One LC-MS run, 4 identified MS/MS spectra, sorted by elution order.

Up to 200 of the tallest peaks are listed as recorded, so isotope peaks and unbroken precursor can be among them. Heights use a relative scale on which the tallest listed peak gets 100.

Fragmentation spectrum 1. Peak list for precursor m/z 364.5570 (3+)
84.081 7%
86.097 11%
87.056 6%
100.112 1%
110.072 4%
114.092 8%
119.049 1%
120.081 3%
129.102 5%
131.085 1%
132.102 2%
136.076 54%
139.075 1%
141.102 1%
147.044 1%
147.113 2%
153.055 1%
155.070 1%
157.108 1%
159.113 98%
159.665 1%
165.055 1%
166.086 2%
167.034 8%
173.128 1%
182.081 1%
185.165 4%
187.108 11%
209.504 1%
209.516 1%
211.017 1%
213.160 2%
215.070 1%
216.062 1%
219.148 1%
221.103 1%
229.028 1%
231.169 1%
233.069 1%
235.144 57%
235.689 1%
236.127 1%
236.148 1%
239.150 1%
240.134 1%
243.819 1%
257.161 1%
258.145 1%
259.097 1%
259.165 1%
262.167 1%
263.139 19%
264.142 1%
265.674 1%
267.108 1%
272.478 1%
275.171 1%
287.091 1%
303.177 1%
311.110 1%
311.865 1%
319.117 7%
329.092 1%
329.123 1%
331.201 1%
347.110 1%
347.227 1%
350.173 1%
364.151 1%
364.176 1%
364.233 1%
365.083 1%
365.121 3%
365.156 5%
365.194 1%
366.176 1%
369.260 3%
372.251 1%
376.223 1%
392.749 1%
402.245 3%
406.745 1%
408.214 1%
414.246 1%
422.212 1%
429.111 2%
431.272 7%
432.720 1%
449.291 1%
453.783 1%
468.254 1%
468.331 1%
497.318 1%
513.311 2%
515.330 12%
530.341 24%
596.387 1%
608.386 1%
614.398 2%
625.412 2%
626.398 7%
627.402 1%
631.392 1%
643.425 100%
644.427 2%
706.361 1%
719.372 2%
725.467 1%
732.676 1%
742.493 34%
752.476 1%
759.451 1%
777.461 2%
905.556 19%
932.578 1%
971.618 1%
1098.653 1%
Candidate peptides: {"SVYVLVRQK": 0.99}
Calculated monoisotopic mass: 1090.6499 Da
Mass error: -0.6 ppm
Intensity explained: 81%
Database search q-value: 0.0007
Fragment annotation: y1 (147.11); y2 (275.17); y3 (431.27); y4 (530.34); y4^2 (265.67); y5 (643.43); y6 (742.49); y7 (905.56); b2 (187.11); b3 (350.17); y1-H2O (129.10); y2-NH3 (258.15); y3-NH3 (414.25); y4-NH3 (513.31); y4-NH3^2 (257.16); y5-NH3 (626.40); y6-NH3 (725.47); a2 (159.11); internal VL-CO (185.17); internal VL (213.16); internal VY-CO (235.14); internal VY (263.14); internal LVR (369.26); internal YVL (376.22); internal VLVR (468.33); internal LVRQ (497.32); imm(K-NH3) (84.08); imm(L/I) (86.10); imm(Y) (136.08); internal VY-CO isotope (236.15); internal VY isotope (264.14); y5-NH3 isotope (627.40); y5 isotope (644.43)

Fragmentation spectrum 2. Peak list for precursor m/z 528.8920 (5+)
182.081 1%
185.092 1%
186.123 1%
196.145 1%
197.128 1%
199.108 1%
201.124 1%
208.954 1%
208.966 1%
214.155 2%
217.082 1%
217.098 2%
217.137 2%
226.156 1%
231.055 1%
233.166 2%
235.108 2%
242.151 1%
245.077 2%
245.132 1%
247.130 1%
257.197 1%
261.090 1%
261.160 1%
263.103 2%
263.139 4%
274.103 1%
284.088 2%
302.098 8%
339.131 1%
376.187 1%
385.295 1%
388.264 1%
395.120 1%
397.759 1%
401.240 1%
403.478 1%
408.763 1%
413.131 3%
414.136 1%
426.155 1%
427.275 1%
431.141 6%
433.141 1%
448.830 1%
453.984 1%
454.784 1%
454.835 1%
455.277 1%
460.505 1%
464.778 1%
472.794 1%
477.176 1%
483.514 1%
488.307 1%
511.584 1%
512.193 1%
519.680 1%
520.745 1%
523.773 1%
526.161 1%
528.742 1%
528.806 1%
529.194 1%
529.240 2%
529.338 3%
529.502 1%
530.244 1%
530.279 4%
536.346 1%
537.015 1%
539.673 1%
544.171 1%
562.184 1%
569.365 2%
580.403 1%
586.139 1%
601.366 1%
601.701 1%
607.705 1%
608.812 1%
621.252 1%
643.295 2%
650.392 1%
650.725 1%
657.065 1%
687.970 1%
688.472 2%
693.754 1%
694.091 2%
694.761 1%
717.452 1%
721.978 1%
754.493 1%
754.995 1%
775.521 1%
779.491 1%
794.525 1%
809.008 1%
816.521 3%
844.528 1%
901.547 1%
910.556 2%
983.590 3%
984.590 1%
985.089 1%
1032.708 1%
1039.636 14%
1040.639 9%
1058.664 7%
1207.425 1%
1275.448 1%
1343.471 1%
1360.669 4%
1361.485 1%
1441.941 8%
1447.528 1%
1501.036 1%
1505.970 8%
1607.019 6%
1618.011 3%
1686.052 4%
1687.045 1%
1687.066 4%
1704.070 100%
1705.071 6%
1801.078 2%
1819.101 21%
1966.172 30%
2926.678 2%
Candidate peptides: {"[+42.0106]-SGDEMIFDPTMSKKKKKKKKPF": 0.90}
Calculated monoisotopic mass: 2639.4179 Da
Mass error: +2.2 ppm
Intensity explained: 68%
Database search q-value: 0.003
Fragment annotation: y2 (263.14); y6 (775.52); y6^2 (388.26); y9^2 (580.40); y11^2 (687.97); y12 (1505.97); y13 (1607.02); y13^3 (536.35); y14 (1704.07); y15 (1819.10); y16 (1966.17); y16^2 (983.59); y17^3 (693.75); b3 (302.10); b4 (431.14); b5 (562.18); y14-H2O (1686.05); y15-H2O (1801.08); y15-NH3^2 (901.55); b3-H2O (284.09); b4-H2O (413.13); b5-H2O (544.17); a3 (274.10); internal PT (199.11); internal DE-CO (217.08); internal MI-CO (217.14); internal KP (226.16); internal IF-CO (233.17); internal FD-CO (235.11); internal DE (245.08); internal MI (245.13); internal KK (257.20); internal EM (261.09); internal IF (261.16); internal FD (263.10); internal IFD (376.19); internal KKK (385.30); internal GDEM (433.14); b4-H2O isotope (414.14); y17^3 isotope (694.09); y14-H2O isotope (1687.05); y14-H2O isotope (1687.07); y14 isotope (1705.07)

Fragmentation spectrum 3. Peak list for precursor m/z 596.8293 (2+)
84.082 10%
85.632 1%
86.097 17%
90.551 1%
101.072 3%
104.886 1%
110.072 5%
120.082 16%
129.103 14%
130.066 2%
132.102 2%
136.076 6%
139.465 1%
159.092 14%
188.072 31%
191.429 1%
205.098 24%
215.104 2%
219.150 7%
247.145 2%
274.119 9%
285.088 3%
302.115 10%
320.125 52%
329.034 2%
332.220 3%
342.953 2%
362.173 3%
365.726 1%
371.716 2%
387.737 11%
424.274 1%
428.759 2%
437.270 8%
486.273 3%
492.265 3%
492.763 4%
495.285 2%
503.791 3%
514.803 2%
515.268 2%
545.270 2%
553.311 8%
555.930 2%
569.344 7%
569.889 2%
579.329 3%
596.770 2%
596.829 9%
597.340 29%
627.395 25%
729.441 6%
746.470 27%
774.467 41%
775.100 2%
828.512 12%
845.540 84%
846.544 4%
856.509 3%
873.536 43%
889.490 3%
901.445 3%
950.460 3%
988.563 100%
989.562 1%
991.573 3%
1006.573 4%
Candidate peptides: {"KRTIQFVDW": 0.98}
Calculated monoisotopic mass: 1191.6400 Da
Mass error: +3.4 ppm
Intensity explained: 73%
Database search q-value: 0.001
Fragment annotation: y1 (205.10); y2 (320.13); b5 (627.40); b6 (774.47); b6^2 (387.74); b7 (873.54); b7^2 (437.27); b8 (988.56); y2-H2O (302.12); b7-NH3 (856.51); b7-NH3^2 (428.76); b8-NH3^2 (486.27); a6 (746.47); a7 (845.54); prec^2 (596.83); internal VD (215.10); internal FV-CO (219.15); internal FV (247.15); internal FVD (362.17); imm(K-NH3) (84.08); imm(L/I) (86.10); imm(Q) (101.07); imm(F) (120.08); imm(W) (159.09); a7 isotope (846.54); b8 isotope (989.56)

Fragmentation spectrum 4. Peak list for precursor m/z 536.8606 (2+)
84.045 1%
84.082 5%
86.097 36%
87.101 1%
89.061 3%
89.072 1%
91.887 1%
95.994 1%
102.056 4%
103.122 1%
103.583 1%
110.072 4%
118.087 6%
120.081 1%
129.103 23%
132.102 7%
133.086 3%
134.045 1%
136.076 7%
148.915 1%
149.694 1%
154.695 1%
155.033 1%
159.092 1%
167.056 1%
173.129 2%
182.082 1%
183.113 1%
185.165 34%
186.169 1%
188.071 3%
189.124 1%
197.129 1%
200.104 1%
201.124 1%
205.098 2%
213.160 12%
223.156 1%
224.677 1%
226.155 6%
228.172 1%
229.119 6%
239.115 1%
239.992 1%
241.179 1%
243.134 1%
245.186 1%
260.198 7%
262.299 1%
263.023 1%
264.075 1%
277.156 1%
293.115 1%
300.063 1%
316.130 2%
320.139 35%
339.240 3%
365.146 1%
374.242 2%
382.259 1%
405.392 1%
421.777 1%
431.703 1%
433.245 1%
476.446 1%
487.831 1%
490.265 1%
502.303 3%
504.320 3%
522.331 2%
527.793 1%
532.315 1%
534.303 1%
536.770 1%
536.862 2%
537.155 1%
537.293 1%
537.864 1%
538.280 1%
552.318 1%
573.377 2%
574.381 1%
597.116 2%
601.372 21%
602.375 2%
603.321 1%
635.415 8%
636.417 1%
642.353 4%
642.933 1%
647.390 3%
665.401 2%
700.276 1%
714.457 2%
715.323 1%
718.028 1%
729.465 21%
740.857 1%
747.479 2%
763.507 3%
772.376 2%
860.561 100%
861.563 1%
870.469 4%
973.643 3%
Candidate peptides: {"VLPKLYVKL": 0.99}
Calculated monoisotopic mass: 1071.7056 Da
Mass error: +1.0 ppm
Intensity explained: 64%
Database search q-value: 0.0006
Fragment annotation: y1 (132.10); y2 (260.20); y4 (522.33); y5 (635.42); y6 (763.51); y6^2 (382.26); y7 (860.56); y8 (973.64); b2 (213.16); b6 (714.46); y4-H2O (504.32); a2 (185.17); prec^2 (536.86); internal PK (226.16); internal VK (228.17); internal LY (277.16); internal LPK (339.24); internal PKLY (502.30); internal PKLYV (601.37); internal PKLYVK (729.47); imm(K-NH3) (84.08); imm(L/I) (86.10); imm(Y) (136.08); imm(L/I) isotope (87.10); a2 isotope (186.17); internal PKLYV isotope (602.38); y5 isotope (636.42); y7 isotope (861.56)

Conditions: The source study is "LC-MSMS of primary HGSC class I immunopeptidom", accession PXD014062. This sample is of Homo sapiens origin. The sample: material: ovarian tumor tissue; clinical group: high-grade serous ovarian carcinoma; extract: MHC class I immunoprecipitated peptides (W6/32). Enzyme field: none; sample not digested. Analysis was carried out on Q Exactive HF.